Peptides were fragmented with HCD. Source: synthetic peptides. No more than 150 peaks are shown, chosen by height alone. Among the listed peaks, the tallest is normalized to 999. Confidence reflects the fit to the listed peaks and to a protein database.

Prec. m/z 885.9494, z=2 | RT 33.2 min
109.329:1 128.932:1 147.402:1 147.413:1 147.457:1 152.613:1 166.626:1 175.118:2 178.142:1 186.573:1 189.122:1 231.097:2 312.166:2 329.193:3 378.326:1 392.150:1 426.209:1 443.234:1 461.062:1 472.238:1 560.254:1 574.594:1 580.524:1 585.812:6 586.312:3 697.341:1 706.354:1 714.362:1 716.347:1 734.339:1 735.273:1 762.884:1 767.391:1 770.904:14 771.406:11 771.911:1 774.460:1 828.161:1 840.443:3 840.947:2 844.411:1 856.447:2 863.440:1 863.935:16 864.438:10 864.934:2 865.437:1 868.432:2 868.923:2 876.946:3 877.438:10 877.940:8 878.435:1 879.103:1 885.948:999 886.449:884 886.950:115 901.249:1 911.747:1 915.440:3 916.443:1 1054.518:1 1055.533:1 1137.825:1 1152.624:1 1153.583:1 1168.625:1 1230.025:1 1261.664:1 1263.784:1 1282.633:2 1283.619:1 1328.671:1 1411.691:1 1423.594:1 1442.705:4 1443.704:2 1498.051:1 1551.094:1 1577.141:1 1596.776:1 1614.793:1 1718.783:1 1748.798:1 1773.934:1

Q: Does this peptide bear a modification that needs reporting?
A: Yes, this peptide has carbamidomethylation on C11.

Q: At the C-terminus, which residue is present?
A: It is arginine (R).

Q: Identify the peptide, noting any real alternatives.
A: TELQEVRAQLC(+57.02)NPGR, 99%

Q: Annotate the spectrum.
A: 175.118 = y1; 231.097 = b2; 312.166 = y3-17; 329.193 = y3; 426.209 = y4-17; 443.234 = y4; 472.238 = b4; 585.812 = y10^2; 586.312 = y10^2 M+1; 714.362 = y12^2; 716.347 = y6; 770.904 = y13^2; 771.406 = y13^2 M+1; 771.911 = y13^2 M+2; 844.411 = y7; 856.447 = b7; 876.946 = prec-18^2; 877.438 = prec-17^2; 877.940 = prec-17^2 M+1; 878.435 = prec-17^2 M+2; 885.948 = prec^2; 886.449 = prec^2 M+1; 886.950 = prec^2 M+2; 915.440 = y8; 916.443 = y8 M+1; 1054.518 = y9-17; 1153.583 = y10-17; 1168.625 = b10; 1282.633 = y11-17; 1328.671 = b11; 1442.705 = b12; 1443.704 = b12 M+1; 1596.776 = b14

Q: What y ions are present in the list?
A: y1, y3, y4, y6, y7, y8, y10, y12 and y13.

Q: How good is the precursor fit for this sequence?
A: theoretical_mz=885.9494; error=0.0 ppm.